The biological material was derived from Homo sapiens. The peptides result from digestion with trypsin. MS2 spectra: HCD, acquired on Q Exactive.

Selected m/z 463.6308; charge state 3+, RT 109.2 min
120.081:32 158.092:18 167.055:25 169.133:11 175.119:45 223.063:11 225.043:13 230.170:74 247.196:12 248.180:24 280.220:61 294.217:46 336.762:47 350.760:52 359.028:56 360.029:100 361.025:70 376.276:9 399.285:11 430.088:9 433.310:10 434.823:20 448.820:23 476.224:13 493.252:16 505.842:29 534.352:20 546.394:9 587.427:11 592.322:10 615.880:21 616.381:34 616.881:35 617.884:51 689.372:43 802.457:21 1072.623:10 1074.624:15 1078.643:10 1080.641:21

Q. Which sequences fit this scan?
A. [TMT6plex]-K[TMT6plex]LPVNGFR - 0.99

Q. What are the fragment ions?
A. y1 = 175.119 | y4 = 493.252 | y5 = 592.322 | y6 = 689.372 | y7 = 802.457 | b1 = 587.427 | b1++ = 294.217 | b2++ = 350.760 | b3++ = 399.285 | b4++ = 448.820 | b5++ = 505.842 | b6++ = 534.352 | y1-NH3 = 158.092 | y4-NH3 = 476.224 | imm(F) = 120.081 | intact tag = 230.170